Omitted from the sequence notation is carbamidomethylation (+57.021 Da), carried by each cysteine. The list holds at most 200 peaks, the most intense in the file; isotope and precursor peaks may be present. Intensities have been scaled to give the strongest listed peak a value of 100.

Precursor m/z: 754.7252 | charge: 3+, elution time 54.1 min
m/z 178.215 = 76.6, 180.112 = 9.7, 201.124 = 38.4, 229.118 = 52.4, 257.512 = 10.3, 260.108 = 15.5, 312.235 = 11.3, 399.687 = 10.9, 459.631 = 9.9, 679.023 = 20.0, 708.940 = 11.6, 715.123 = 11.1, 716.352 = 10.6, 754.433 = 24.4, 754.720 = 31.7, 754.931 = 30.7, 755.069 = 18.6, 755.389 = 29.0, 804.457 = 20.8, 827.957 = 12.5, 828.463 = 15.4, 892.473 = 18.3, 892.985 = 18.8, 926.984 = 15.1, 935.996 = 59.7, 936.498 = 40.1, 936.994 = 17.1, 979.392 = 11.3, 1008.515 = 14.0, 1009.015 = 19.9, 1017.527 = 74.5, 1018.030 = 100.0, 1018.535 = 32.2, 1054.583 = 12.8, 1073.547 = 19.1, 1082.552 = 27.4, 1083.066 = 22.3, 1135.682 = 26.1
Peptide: VEYSEEELKTHISKGTLGK(+114.04) [low]; alternatively VEYSEEELKTHISK(+114.04)GTLGK [low]
Source protein: X-ray repair cross-complementing protein 6 (XRCC6, P12956) | Location: 557-575
Annotated peaks (best match):
ion	m/z
a2+	201.12
b2+	229.12
parent+++	754.72
y7+	804.46
y14++	827.96
y14++ iso1	828.46
y15++	892.47
y16-H2O++	926.98
y16++	936.00
y16++ iso1	936.50
y16++ iso2	936.99
y17-H2O++	1008.52
y17-NH3++	1009.02
y17++	1017.53
y17++ iso1	1018.03
y17++ iso2	1018.54

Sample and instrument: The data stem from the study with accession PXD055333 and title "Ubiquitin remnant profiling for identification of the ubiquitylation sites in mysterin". The sample is from Homo sapiens. Conditions of this sample: strain: HEK293T; material: cells; genotype: mysterin RING finger mutant (H4014N) overexpression; extract: K-ε-GG ubiquitin remnant peptide enrichment. Proteins were proteolysed with trypsin. Tandem mass spectra were obtained on Orbitrap Fusion Lumos by means of HCD fragmentation.